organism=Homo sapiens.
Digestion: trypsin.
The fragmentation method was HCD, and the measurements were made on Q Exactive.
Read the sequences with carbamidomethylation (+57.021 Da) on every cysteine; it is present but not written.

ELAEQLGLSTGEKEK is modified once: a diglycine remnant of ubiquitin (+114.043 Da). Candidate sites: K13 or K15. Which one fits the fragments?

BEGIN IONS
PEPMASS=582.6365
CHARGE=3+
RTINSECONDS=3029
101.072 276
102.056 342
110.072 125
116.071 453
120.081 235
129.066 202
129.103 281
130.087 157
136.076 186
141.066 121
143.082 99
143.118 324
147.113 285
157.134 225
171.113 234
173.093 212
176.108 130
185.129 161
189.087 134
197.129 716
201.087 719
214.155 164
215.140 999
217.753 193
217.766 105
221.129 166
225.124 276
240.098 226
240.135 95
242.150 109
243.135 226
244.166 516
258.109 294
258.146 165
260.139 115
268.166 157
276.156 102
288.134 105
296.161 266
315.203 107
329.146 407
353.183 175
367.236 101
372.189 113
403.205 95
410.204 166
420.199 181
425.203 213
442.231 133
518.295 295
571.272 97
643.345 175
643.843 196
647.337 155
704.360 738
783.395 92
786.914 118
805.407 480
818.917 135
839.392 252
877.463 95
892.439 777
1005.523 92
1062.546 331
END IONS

With the modification at K13, the peptide reads ELAEQLGLSTGEK(gg)EK. K13 accounts for y1 at 147.113 and y2 at 276.156, which K15 cannot do.

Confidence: 99%
Explained peaks: Imm-Q = 101.072, a1 = 102.056, y1-H2O = 129.103, y1-NH3 = 130.087, internal LG-CO = 143.118, y1 = 147.113, internal LA-CO = 157.134, internal LG = 171.113, internal AE-CO = 173.093, internal LA = 185.129, internal ST = 189.087, internal AE = 201.087, internal QL-CO = 214.155, a2 = 215.140, b2-H2O = 225.124, internal EQ-H2O = 240.098, internal QL = 242.150, b2 = 243.135, internal EQ = 258.109, y2-H2O = 258.146, y2 = 276.156, b3-H2O = 296.161, internal AEQ = 329.146, internal EK(gg) = 372.189, y6²⁺ = 403.205, b4-H2O = 425.203, internal LAEQ = 442.231, y3 = 518.295, b5 = 571.272, y11-H2O²⁺ = 643.345, y11-H2O²⁺+i = 643.843, y4 = 647.337, y5 = 704.360, y6 = 805.407, y7 = 892.439, y8 = 1005.523, y9 = 1062.546